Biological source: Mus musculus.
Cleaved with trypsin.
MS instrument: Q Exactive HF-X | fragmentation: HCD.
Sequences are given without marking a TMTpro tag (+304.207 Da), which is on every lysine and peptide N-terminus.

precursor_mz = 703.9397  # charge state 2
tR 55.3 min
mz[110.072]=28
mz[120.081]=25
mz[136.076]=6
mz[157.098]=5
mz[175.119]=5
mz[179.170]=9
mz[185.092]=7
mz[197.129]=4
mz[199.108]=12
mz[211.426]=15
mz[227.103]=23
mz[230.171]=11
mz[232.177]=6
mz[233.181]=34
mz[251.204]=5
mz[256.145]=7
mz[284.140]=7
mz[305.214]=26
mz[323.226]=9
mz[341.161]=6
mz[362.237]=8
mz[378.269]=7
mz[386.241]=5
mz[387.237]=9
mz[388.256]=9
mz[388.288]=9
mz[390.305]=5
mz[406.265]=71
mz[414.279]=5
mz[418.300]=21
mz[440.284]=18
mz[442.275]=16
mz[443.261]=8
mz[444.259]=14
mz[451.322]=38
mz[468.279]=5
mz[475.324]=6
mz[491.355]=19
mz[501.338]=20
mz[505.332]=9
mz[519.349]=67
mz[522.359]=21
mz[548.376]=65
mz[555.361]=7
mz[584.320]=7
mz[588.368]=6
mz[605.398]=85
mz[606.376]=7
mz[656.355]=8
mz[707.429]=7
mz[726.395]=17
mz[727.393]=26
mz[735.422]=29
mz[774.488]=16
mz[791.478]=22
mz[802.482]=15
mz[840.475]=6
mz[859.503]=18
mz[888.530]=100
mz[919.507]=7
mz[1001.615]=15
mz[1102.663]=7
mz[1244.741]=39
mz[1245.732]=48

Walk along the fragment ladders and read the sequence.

The precursor ion at m/z 703.9397 carries charge 2+, so its neutral mass is 1405.865 Da.

y series, read from the C-terminus, starting from water plus a proton (19.018):
y1 451.322: +432.304 = K(+304.21)
y2 548.376: +97.054 = P
y3 605.398: +57.022 = G
y4 791.478: +186.080 = W
y5 888.530: +97.052 = P
y6 1001.615: +113.085 = L/I
Final y -> MH+: 405.26 = T with the terminal +304.21

b ladder, starting at 1.007 for a proton, read from the N-terminus:
b1 406.265: +405.258 = T with the terminal +304.21
b2 519.349: +113.084 = L/I
b4 802.482: +283.133 = a mass that would fit P + W
b5 859.503: +57.021 = G
End of the b ladder to MH+ - H2O: 529.36 = a mass that would fit K(+304.21) + P

The matched peptide is TLPWGPK, calculated mass 1405.858 Da. The ladders do not distinguish L from I.

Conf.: firm
Ion assignments: 256.145: internal PW-28; 284.140: internal PW; 305.214: cleaved tag; 341.161: internal PWG; 378.269: a1; 406.265: b1; 451.322: y1; 491.355: a2; 501.338: b2-18; 519.349: b2; 548.376: y2; 588.368: y3-17; 605.398: y3; 774.488: a4; 791.478: y4; 802.482: b4; 859.503: b5; 888.530: y5; 1001.615: y6